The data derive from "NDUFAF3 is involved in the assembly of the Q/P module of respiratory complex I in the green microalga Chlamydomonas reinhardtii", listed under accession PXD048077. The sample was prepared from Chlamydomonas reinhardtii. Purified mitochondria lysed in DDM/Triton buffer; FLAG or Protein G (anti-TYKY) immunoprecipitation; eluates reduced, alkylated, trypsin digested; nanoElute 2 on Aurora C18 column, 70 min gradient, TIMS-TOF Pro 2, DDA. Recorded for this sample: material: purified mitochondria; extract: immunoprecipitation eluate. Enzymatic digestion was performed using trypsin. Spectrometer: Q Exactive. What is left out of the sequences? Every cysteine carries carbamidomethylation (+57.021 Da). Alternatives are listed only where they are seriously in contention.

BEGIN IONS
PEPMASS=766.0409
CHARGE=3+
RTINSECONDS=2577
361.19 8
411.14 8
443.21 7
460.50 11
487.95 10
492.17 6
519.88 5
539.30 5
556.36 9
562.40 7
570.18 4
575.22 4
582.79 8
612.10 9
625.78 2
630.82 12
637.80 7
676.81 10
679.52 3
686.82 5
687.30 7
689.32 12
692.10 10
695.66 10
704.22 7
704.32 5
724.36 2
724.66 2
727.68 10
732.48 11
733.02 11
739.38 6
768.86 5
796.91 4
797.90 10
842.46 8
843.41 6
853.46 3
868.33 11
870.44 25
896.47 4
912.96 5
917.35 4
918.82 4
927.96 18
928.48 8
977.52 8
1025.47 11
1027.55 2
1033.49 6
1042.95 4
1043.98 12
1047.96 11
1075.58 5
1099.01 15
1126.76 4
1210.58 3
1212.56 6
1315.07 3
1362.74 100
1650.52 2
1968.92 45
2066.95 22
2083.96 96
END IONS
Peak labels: 1362.74 y11, 739.38 y12²⁺ +D, 796.91 y13²⁺ +D, 870.44 y14²⁺ +F, 1968.92 y16 +DN, 2083.96 y17 +D, 1099.01 y18²⁺ +I, 733.02 y18³⁺, 443.21 b4, 704.32 b6 +NF, 2066.95 y17-NH3, 1033.49 y17-H2O²⁺, 687.30 b6-NH3, 917.35 b8-NH3, 492.17 int DDNF
Peptide: VIDDNFDDPRLTDYDTLLR
Certainty: strong
Molecular formula: C100H154N26O36
Monoisotopic mass: 2295.1019 Da
Explained intensity: 51%
Bonds covered: 8 of 18
Organism: Chlamydomonas reinhardtii
Neutral mass: 2295.101 Da
Residues the ladder does not order: P9-R19